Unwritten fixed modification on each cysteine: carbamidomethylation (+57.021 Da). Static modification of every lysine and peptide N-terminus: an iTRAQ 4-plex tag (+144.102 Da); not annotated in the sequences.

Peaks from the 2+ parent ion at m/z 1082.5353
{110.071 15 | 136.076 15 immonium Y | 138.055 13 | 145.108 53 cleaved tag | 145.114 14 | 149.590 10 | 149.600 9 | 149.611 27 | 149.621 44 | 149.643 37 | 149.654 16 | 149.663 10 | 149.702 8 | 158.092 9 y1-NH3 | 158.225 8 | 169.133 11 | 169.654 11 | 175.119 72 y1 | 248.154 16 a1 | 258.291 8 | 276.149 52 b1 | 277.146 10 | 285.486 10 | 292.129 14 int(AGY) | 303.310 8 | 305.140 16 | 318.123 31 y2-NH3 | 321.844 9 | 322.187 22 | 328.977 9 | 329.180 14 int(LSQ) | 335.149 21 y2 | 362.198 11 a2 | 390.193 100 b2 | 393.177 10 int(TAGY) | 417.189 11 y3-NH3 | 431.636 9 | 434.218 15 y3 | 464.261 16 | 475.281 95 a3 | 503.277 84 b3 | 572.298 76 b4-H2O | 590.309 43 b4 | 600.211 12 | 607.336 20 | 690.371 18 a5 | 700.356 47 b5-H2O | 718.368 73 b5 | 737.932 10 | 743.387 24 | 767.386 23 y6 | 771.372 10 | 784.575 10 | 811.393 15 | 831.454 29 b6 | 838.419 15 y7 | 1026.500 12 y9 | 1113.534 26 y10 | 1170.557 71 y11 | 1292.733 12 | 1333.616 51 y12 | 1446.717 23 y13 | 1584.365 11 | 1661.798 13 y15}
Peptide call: MNLSQLYGSSTAGYIVCR, probability 0.99
Mods: only the fixed ones
Theoretical neutral mass: 2163.0574 Da
Intensity explained: 71%
Bonds covered: 14 of 17
Source protein: Nuclear pore complex protein Nup160 (Nup160, Q9Z0W3)
Measured neutral mass: 2163.056 Da

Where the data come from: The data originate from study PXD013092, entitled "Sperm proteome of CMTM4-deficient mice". Derived from Mus musculus. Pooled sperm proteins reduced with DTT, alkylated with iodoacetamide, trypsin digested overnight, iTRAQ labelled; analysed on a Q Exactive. Conditions of this sample: material: sperm; itraq mix: Cmtm4 knockout and wild type. The protease used was trypsin. Instrument | Q Exactive.